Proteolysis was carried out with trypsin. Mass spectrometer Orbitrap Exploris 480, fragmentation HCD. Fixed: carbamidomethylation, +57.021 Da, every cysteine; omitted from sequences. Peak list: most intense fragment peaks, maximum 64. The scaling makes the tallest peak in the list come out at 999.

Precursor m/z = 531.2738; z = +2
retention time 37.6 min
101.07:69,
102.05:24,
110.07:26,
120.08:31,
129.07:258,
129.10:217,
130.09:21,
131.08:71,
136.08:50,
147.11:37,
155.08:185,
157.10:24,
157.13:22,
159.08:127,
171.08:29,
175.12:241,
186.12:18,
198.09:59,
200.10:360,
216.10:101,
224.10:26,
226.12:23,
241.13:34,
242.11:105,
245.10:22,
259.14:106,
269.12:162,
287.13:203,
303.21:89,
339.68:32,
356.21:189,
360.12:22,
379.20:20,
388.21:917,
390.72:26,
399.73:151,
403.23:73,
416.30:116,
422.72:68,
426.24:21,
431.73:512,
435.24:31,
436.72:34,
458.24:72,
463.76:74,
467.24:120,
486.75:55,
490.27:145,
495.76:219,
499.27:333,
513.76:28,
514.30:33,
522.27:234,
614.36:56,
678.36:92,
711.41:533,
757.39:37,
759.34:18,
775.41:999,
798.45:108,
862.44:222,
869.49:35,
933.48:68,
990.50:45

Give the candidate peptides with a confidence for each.
AGASPM(ox)DIKR, probability 99%

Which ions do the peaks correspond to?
[(175.12, "y1"), (303.21, "y2"), (416.30, "y3"), (678.36, "y5"), (339.68, "y5^2"), (775.41, "y6"), (388.21, "y6^2"), (862.44, "y7"), (431.73, "y7^2"), (933.48, "y8"), (467.24, "y8^2"), (990.50, "y9"), (495.76, "y9^2"), (129.07, "b2"), (200.10, "b3"), (287.13, "b4"), (759.34, "b8"), (614.36, "y5-CH4SO"), (711.41, "y6-CH4SO"), (356.21, "y6-CH4SO^2"), (379.20, "y6-H2O^2"), (798.45, "y7-CH4SO"), (399.73, "y7-CH4SO^2"), (422.72, "y7-H2O^2"), (869.49, "y8-CH4SO"), (435.24, "y8-CH4SO^2"), (458.24, "y8-H2O^2"), (463.76, "y9-CH4SO^2"), (486.75, "y9-H2O^2"), (269.12, "b4-H2O"), (101.07, "a2"), (259.14, "a4"), (499.27, "precursor-CH4SO^2"), (522.27, "precursor-H2O^2"), (131.08, "AS-CO internal"), (159.08, "AS internal"), (198.09, "GAS-H2O internal"), (216.10, "GAS internal"), (245.10, "PM(ox) internal"), (360.12, "PM(ox)D internal")]

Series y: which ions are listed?
y1, y2, y3, y5, y6, y7, y8 and y9.

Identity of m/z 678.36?
At m/z 678.36: y5, corresponding to the last 5 residues (MDIKR), charge 1+.